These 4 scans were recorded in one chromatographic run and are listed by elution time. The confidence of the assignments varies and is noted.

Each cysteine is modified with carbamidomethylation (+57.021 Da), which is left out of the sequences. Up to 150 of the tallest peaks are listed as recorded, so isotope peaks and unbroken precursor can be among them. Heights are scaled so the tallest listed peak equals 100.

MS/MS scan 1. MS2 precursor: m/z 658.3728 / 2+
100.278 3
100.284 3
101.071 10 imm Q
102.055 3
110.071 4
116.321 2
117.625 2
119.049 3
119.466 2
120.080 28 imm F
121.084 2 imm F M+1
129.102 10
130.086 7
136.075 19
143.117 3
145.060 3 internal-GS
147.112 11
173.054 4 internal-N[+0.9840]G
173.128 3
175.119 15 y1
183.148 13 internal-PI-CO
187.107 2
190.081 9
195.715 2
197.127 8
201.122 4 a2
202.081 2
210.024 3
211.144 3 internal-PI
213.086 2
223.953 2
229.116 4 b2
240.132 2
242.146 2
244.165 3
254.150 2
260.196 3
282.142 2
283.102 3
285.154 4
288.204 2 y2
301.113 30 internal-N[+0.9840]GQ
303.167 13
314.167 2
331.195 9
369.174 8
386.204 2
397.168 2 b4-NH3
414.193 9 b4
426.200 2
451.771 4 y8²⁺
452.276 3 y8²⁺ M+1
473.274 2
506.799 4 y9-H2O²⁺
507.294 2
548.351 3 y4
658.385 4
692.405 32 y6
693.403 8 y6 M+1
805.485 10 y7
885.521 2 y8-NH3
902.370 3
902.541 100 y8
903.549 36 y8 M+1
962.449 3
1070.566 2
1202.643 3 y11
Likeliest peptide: LN[+0.9840]GQPIGSFLIR
Confidence: 0.98
Could also be: n/a
Error: +1.1 ppm
Precursor neutral mass: 1314.731 Da

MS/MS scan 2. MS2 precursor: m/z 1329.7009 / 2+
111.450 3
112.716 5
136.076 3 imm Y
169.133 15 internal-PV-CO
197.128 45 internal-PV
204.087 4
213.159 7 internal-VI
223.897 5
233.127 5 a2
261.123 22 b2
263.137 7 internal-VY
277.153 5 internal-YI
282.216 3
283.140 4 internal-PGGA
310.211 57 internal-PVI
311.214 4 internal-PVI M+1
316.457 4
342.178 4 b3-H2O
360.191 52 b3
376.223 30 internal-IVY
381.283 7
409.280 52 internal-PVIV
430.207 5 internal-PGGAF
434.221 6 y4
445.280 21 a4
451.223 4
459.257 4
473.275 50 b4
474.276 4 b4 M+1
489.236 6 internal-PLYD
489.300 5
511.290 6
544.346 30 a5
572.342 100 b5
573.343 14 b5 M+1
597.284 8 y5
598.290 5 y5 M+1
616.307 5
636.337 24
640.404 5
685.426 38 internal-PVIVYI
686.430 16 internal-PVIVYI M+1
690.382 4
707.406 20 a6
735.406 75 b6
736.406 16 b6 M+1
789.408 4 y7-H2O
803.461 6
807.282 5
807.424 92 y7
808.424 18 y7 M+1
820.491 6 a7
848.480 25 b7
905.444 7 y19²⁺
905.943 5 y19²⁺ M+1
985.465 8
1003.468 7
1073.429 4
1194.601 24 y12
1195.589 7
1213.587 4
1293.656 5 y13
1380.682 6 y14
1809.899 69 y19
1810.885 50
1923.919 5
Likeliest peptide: YPVIVYIPGGAFSVGSGSVPLYDATK as its M+1 isotope
Confidence: 0.90
Could also be: n/a
Precursor neutral mass: 2657.387 Da (M+1 peak)

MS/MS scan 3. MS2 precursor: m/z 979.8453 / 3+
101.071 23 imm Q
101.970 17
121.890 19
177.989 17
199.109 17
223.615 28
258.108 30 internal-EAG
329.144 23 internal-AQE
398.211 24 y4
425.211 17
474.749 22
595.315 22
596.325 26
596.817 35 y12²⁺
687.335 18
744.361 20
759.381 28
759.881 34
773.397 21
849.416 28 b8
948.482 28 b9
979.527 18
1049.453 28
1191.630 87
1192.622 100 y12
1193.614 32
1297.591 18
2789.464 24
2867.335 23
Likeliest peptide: VPSASM[+15.9949]FLVQLAQEAGVPDGVVN[+0.9840]VIHGGK as its M+1 isotope
Confidence: 0.55
Could also be: n/a
Precursor neutral mass: 2936.514 Da (M+1 peak)

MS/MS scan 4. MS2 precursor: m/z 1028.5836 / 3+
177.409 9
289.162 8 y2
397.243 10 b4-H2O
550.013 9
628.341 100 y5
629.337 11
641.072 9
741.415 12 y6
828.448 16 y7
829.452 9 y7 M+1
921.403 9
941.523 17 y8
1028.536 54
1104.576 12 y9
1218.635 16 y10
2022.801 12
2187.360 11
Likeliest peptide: ITSLLLSPIIPTSSNLTLNYLSIPLENR as its M+1 isotope
Confidence: 0.55
Could also be: n/a
Precursor neutral mass: 3082.729 Da (M+1 peak)

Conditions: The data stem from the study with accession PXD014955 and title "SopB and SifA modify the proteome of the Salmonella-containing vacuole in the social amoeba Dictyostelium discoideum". Organisms in this study: Dictyostelium discoideum and Salmonella enterica subsp. enterica serovar Typhimurium str. 14028S. Sample details: fraction: gel slice 5. Digest: trypsin. Acquisition details: instrument Q Exactive, fragmentation HCD.